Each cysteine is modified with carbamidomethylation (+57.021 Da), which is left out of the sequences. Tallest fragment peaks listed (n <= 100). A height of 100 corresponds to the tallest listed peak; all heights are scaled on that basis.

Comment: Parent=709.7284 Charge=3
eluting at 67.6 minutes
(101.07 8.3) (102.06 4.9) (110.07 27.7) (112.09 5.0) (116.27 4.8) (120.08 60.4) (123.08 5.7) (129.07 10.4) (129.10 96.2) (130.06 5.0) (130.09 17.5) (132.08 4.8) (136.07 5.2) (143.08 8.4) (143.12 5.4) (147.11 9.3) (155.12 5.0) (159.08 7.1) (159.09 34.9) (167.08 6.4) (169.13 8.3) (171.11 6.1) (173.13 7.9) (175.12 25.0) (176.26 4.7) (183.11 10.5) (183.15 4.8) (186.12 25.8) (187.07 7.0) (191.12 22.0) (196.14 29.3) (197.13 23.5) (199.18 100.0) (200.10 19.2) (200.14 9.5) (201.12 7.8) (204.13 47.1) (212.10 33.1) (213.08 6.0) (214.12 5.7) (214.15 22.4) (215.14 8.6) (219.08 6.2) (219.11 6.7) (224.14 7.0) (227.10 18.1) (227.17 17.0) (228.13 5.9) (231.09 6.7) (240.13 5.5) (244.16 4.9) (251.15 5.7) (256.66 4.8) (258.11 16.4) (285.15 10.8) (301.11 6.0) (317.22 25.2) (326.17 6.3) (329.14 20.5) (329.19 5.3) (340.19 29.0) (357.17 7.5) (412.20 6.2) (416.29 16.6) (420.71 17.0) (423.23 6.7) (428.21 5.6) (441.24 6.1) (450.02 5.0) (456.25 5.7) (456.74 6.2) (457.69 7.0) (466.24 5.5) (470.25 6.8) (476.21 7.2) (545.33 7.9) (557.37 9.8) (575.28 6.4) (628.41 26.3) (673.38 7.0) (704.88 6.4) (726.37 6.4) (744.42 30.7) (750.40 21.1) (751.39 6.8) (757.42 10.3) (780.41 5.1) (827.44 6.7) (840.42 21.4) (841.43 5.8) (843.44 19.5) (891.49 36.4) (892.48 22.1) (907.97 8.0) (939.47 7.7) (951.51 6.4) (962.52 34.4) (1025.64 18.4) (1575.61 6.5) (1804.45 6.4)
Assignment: LLPNKTVGENVAFAQEVIGK [0.99]
Molecular formula: C96H159N25O29
Mass error: -4.8 ppm
Cleavages seen: 10 of 19
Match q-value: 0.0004
Residues whose order the peaks leave open: P3-V11
Fragment ions: Imm-Q = 101.07, Imm-E = 102.06, Imm-F = 120.08, y1-H2O = 129.10, y1-NH3 = 130.09, y1 = 147.11, y2-H2O = 186.12, a2 = 199.18, y2 = 204.13, b2 = 227.17, internal NVA = 285.15, internal GEN = 301.11, y3 = 317.22, internal AQE = 329.14, internal PNK = 340.19, internal QEV = 357.17, y4 = 416.29, internal AQEV = 428.21, internal PNKT = 441.24, internal FAQE = 476.21, y5 = 545.33, y6 = 673.38, y7 = 744.42, y8 = 891.49, y9 = 962.52

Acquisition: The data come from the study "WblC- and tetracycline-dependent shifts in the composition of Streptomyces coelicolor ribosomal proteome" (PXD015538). The sample originates from Streptomyces coelicolor A3(2). Conditions of this sample: strain: A3(2); material: 70S ribosome fraction; genotype: wblC deletion mutant; treatment: tetracycline; dose: 0.25 µg/ml; time: 2 h. Protease used: trypsin. Note that the data were acquired on Q Exactive with HCD fragmentation.